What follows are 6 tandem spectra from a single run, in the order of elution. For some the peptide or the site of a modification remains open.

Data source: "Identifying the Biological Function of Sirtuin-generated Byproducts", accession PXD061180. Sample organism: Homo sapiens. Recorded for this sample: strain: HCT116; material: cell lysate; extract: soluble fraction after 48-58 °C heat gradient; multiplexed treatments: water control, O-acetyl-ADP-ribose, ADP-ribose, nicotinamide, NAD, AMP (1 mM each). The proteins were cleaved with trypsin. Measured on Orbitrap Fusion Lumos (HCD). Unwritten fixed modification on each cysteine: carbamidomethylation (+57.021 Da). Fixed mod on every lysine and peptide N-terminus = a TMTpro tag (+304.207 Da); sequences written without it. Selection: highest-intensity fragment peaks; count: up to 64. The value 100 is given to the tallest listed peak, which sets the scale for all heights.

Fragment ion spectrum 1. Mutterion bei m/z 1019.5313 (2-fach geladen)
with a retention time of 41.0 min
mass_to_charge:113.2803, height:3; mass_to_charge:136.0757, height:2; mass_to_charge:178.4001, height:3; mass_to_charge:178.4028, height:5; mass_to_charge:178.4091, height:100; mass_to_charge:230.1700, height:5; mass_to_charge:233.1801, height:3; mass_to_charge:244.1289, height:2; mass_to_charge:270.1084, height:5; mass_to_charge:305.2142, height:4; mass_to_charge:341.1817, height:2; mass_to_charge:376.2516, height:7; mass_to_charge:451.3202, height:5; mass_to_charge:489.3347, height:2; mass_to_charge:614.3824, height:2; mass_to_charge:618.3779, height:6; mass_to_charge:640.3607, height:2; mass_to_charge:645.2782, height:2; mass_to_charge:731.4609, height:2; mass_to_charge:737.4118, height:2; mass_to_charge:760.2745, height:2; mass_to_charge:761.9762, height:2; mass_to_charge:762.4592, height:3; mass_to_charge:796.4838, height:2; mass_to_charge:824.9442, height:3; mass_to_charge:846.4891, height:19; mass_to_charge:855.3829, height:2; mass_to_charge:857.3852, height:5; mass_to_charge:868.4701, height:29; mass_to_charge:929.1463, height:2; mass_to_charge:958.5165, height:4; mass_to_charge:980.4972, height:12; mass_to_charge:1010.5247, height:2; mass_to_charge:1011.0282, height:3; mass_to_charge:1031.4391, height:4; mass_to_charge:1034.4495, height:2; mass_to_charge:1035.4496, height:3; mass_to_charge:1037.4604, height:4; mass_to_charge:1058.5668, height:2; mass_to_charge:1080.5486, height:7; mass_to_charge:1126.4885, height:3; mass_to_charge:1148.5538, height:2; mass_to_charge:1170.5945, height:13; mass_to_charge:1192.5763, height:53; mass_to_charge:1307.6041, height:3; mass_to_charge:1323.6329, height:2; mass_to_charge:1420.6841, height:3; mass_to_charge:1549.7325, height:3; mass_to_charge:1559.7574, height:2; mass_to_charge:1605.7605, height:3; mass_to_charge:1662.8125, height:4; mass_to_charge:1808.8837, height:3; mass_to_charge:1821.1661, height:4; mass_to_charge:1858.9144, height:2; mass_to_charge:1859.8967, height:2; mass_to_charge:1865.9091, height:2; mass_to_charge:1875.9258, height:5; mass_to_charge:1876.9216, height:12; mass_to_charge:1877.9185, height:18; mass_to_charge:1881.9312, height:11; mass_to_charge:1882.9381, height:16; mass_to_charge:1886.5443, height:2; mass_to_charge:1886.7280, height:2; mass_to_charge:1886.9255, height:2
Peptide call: ALELDPDNETYK with a sodium ion in place of a proton (+21.982 Da) (unlocalised)
Probability correct: 90%
Lower-ranked matches: none close
Ions assigned:
* 136.0757 = imm. Y
* 305.2142 = intact tag
* 376.2516 = b1
* 451.3202 = y1
* 489.3347 = b2
* 614.3824 = y2
* 618.3779 = b3
* 731.4609 = b4
* 846.4891 = b5
* 958.5165 = y5
* 1010.5247 = prec-18(2+)
* 1011.0282 = prec-17(2+)
* 1080.5486 = b7
* 1192.5763 = y7
* 1307.6041 = y8
* 1323.6329 = b9
* 1420.6841 = y9
* 1549.7325 = y10
* 1662.8125 = y11

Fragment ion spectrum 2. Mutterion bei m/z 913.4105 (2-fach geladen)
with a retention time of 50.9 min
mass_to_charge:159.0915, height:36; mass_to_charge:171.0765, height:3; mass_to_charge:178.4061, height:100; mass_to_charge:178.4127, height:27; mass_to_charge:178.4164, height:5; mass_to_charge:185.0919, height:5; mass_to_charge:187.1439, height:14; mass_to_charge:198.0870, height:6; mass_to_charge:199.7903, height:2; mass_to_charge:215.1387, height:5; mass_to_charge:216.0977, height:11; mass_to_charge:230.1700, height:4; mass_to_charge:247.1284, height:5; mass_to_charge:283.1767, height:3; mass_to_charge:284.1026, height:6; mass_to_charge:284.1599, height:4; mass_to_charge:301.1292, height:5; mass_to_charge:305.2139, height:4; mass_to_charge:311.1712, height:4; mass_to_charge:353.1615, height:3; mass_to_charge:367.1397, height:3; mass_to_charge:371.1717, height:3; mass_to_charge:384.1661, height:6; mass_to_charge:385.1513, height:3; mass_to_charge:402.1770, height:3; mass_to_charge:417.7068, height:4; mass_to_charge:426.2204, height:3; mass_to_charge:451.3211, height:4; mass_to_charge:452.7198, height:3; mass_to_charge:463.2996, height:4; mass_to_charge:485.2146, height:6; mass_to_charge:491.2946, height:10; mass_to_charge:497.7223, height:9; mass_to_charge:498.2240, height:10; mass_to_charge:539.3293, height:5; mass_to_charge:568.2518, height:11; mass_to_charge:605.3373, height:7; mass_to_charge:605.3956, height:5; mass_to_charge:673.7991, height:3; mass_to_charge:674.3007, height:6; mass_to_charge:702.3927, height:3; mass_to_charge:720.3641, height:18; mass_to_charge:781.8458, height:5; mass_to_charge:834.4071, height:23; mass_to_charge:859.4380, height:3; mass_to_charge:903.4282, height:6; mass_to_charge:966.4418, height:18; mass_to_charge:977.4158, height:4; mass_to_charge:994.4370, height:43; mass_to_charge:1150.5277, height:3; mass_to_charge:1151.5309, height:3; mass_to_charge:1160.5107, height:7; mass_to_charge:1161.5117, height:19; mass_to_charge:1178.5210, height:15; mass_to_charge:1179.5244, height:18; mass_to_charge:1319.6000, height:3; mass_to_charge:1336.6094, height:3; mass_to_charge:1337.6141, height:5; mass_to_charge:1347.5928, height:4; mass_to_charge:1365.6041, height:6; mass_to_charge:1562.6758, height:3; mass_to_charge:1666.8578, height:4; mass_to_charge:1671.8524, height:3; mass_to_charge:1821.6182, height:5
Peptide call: WNDNCPSWNTID
Probability correct: 99%
Lower-ranked matches: none close
Modified residues: only the fixed ones
Mass error: +0.1 ppm
Cleavage: one end was not made by the enzyme
Residues the ladder does not order: P6-S7, W8-T10, I11-D12
Ions assigned:
* 159.0915 = imm. W
* 247.1284 = y2
* 305.2139 = intact tag
* 353.1615 = int. PSW-18
* 371.1717 = int. PSW
* 384.1661 = int. WNT-18
* 402.1770 = int. WNT
* 463.2996 = a1
* 485.2146 = int. PSWN
* 491.2946 = b1
* 605.3373 = b2
* 720.3641 = b3
* 834.4071 = b4
* 966.4418 = a5
* 977.4158 = b5-17
* 994.4370 = b5
* 1150.5277 = a7
* 1151.5309 = a7+i
* 1160.5107 = b7-18
* 1178.5210 = b7
* 1179.5244 = b7+i
* 1562.6758 = b10-17

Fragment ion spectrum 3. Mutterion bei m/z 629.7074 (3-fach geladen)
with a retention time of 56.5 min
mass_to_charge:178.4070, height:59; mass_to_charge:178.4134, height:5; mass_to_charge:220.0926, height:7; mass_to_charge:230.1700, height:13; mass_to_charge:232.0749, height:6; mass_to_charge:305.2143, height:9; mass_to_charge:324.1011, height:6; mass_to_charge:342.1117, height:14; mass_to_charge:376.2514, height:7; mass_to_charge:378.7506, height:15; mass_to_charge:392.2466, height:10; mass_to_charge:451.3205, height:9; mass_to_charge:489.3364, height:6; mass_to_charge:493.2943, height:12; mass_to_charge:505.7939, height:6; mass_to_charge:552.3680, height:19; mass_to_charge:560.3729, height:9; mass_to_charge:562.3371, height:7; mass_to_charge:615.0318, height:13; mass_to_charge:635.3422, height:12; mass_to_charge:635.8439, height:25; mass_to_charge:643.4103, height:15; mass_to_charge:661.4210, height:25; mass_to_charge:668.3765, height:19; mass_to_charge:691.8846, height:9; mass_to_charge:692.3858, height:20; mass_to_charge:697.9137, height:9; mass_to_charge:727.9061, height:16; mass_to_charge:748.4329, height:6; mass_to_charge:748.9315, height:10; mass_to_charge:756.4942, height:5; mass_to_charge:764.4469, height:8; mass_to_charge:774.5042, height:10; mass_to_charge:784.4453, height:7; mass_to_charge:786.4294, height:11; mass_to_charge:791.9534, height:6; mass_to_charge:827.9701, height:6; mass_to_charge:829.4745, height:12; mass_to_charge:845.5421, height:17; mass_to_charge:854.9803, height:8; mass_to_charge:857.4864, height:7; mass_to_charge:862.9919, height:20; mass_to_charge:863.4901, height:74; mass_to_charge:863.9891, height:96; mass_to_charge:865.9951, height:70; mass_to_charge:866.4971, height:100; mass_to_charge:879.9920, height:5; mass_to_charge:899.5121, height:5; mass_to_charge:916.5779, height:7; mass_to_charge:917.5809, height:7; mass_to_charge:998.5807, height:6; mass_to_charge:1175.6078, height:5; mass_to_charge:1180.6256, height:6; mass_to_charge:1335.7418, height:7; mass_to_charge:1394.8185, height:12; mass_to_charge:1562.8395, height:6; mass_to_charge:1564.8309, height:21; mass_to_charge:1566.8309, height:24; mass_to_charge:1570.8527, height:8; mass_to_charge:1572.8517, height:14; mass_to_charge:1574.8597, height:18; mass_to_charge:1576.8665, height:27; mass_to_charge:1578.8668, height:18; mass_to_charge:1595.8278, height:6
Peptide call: STPVTVVLPDTK with a sodium ion in place of a proton (+21.982 Da); the site is not settled
Probability correct: 40%
Lower-ranked matches: something unlisted, 60%
Ions assigned:
* 305.2143 = intact tag
* 392.2466 = b1
* 451.3205 = y1
* 493.2943 = b2
* 552.3680 = y2
* 697.9137 = y10(2+)
* 748.4329 = y11(2+)
* 748.9315 = y11(2+)+i
* 786.4294 = y4
* 899.5121 = y5
* 998.5807 = y6
* 1335.7418 = b10
* 1394.8185 = y10

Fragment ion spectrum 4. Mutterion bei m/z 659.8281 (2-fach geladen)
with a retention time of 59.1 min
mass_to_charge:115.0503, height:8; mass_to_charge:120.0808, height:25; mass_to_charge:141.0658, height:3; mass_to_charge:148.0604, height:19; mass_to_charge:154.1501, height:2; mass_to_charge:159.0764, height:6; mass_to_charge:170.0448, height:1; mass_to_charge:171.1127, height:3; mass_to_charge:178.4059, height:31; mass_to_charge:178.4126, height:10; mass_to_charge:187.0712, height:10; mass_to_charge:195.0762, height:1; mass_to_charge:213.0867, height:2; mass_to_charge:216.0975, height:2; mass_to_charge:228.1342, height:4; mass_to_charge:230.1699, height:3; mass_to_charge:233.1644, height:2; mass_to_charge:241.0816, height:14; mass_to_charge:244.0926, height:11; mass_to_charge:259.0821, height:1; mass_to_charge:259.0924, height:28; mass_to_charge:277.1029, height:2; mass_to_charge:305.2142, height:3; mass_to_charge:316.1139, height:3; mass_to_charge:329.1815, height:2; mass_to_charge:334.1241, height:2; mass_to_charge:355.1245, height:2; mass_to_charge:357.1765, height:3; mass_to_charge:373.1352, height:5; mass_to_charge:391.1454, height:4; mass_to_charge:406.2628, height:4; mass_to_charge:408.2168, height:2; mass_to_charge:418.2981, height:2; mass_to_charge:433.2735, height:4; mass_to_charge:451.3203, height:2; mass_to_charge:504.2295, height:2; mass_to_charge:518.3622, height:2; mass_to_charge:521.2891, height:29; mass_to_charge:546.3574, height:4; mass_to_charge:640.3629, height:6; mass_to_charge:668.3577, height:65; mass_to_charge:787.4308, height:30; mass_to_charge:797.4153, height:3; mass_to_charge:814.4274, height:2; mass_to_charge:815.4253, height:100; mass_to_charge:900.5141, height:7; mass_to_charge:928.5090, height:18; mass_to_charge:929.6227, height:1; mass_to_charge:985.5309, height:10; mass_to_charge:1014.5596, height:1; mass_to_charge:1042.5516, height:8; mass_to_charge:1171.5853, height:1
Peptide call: TDFFIGGEE
Probability correct: 99%
Lower-ranked matches: none close
Modified residues: only the fixed ones
Mass error: +0.2 ppm
Cleavage: one end was not made by the enzyme
Residues the ladder does not order: none
Ions assigned:
* 115.0503 = int. GG
* 120.0808 = imm. F
* 148.0604 = y1
* 159.0764 = int. GE-28
* 171.1127 = int. IG
* 187.0712 = int. GE
* 228.1342 = int. IGG
* 244.0926 = int. GGE
* 259.0924 = y2-18
* 277.1029 = y2
* 305.2142 = intact tag
* 316.1139 = y3-18
* 334.1241 = y3
* 357.1765 = int. IGGE
* 373.1352 = y4-18
* 391.1454 = y4
* 406.2628 = b1
* 504.2295 = y5
* 521.2891 = b2
* 640.3629 = a3
* 668.3577 = b3
* 787.4308 = a4
* 797.4153 = b4-18
* 815.4253 = b4
* 900.5141 = a5
* 928.5090 = b5
* 985.5309 = b6
* 1014.5596 = a7
* 1042.5516 = b7
* 1171.5853 = b8

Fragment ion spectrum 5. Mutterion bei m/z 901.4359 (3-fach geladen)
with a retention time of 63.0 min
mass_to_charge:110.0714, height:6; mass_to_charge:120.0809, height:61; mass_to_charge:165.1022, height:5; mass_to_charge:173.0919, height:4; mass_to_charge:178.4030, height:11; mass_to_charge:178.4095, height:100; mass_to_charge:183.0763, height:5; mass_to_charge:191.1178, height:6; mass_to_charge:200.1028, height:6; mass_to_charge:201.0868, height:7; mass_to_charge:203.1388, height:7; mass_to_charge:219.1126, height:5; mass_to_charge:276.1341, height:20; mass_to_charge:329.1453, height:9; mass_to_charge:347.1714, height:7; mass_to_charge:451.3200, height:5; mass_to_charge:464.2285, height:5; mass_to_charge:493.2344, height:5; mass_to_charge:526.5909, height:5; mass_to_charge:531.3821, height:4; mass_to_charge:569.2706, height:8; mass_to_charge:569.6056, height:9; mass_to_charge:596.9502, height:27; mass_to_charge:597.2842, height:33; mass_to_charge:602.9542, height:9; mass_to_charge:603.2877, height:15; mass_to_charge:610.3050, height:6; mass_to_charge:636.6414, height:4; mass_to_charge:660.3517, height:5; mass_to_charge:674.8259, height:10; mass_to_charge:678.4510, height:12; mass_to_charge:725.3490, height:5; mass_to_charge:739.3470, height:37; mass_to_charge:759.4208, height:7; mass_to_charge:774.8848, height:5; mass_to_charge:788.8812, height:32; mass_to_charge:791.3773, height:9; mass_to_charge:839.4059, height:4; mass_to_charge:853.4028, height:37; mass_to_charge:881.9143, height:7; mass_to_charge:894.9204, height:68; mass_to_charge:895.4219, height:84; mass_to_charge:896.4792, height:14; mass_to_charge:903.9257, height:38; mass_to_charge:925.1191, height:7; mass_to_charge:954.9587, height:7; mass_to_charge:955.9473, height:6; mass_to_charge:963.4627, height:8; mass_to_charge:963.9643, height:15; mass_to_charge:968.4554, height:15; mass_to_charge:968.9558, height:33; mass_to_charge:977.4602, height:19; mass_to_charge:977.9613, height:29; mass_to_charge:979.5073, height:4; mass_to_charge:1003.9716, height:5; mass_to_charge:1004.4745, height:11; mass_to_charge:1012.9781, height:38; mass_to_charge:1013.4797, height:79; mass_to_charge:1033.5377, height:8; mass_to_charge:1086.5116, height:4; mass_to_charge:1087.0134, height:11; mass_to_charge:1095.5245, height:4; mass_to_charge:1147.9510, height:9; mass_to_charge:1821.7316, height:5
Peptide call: PEEVHHGEEEVETFAFQAEIA
Probability correct: 99%
Lower-ranked matches: none close
Modified residues: only the fixed ones
Mass error: +1.0 ppm
Cleavage: one end was not made by the enzyme
Residues the ladder does not order: P1-E3, G7-E8, Q17-E19, I20-A21
Ions assigned:
* 110.0714 = imm. H
* 120.0809 = imm. F
* 173.0919 = int. AE-28
* 183.0763 = int. AE-18
* 191.1178 = int. FA-28
* 200.1028 = int. QA
* 201.0868 = int. AE
* 203.1388 = y2
* 219.1126 = int. FA
* 276.1341 = int. FQ
* 329.1453 = int. QAE
* 347.1714 = int. AFQ
* 610.3050 = b8(2+)
* 660.3517 = b3
* 674.8259 = b9(2+)
* 739.3470 = b10(2+)
* 759.4208 = b4
* 788.8812 = b11(2+)
* 853.4028 = b12(2+)
* 894.9204 = b13-18(2+)
* 895.4219 = b13-18(2+)+i
* 896.4792 = b5
* 903.9257 = b13(2+)
* 968.4554 = b14-18(2+)
* 968.9558 = b14-18(2+)+i
* 977.4602 = b14(2+)
* 977.9613 = b14(2+)+i
* 1003.9716 = b15-18(2+)
* 1004.4745 = b15-18(2+)+i
* 1012.9781 = b15(2+)
* 1013.4797 = b15(2+)+i
* 1033.5377 = b6
* 1086.5116 = b16(2+)

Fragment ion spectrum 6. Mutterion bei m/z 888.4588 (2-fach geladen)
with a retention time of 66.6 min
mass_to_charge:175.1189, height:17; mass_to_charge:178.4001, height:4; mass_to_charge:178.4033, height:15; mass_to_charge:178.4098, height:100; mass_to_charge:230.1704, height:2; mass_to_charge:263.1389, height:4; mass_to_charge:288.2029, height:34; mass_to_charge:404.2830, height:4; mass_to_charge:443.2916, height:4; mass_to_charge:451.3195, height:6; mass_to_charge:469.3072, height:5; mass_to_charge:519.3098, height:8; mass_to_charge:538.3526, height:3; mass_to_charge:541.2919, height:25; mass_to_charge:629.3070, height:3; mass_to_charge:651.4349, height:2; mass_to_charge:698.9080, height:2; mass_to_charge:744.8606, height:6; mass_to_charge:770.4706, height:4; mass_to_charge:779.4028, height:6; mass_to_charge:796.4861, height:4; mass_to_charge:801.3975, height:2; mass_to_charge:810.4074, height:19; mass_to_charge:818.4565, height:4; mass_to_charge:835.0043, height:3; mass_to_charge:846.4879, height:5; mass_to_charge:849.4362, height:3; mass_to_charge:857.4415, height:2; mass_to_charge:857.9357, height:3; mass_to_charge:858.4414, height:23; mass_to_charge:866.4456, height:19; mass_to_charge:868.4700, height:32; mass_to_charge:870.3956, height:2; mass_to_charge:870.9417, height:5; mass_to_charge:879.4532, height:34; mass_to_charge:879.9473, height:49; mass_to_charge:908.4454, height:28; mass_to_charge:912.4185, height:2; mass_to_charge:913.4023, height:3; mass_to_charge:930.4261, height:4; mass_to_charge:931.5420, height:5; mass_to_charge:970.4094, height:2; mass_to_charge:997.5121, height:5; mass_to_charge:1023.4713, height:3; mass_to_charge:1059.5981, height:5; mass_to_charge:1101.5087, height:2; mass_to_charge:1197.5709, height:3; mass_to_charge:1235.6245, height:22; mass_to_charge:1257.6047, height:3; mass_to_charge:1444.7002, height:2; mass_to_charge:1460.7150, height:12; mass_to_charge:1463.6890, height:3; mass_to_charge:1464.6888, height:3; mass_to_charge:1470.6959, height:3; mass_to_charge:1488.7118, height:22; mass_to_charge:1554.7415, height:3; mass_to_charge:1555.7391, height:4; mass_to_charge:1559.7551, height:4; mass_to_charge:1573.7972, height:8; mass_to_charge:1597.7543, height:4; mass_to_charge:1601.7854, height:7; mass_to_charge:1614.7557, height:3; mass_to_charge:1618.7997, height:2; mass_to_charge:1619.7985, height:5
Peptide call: VDLVDENFTELR, carrying a sodium ion in place of a proton (+21.982 Da) at an undetermined site
Probability correct: 90%
Lower-ranked matches: none close
Ions assigned:
* 175.1189 = y1
* 288.2029 = y2
* 404.2830 = b1
* 541.2919 = b2
* 779.4028 = y6
* 868.4700 = b5
* 879.4532 = prec-18(2+)
* 879.9473 = prec-17(2+)
* 908.4454 = y7
* 997.5121 = b6
* 1023.4713 = y8
* 1235.6245 = y10
* 1460.7150 = a10
* 1470.6959 = b10-18
* 1488.7118 = b10
* 1573.7972 = a11
* 1601.7854 = b11